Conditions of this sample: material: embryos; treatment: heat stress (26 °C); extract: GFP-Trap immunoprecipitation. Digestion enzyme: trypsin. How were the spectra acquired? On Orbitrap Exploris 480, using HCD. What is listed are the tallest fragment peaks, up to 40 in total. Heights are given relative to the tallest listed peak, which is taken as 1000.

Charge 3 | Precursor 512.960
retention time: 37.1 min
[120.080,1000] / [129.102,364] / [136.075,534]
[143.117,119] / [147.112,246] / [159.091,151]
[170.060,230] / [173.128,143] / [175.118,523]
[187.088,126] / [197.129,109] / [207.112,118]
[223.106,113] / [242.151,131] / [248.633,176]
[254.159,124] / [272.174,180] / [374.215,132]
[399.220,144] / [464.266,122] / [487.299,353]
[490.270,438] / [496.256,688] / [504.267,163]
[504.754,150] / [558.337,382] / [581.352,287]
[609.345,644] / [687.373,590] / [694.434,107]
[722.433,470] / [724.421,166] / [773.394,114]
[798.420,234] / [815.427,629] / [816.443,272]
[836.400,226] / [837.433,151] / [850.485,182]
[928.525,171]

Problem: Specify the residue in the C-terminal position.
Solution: Arginine (R)

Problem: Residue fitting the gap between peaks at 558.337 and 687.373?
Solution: Difference 129.036, in line with glutamate (E) (residue mass 129.043).

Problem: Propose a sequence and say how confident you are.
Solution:
#1 RPNQILQEALQAR (99%)

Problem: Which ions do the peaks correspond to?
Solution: y1 at 175.118, int(QI) at 242.151, b4++ at 248.633, b2 at 254.159, y3 at 374.215, y7-H2O++ at 399.220, y4 at 487.299, b8++ at 490.270, b4 at 496.256, y5 at 558.337, a5 at 581.352, b5 at 609.345, y6 at 687.373, a6 at 694.434, b6 at 722.433, y7-NH3 at 798.420, y7 at 815.427, b7 at 850.485, y8 at 928.525

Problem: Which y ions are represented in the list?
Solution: y1, y3, y4, y5, y6, y7 and y8.

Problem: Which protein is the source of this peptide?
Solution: THO complex subunit 7 (CELE_F14H3.5, O45361), residues 117 to 129.

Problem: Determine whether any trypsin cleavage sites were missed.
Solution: No missed cleavages.

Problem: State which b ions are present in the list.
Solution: b2, b4, b5, b6, b7 and b8.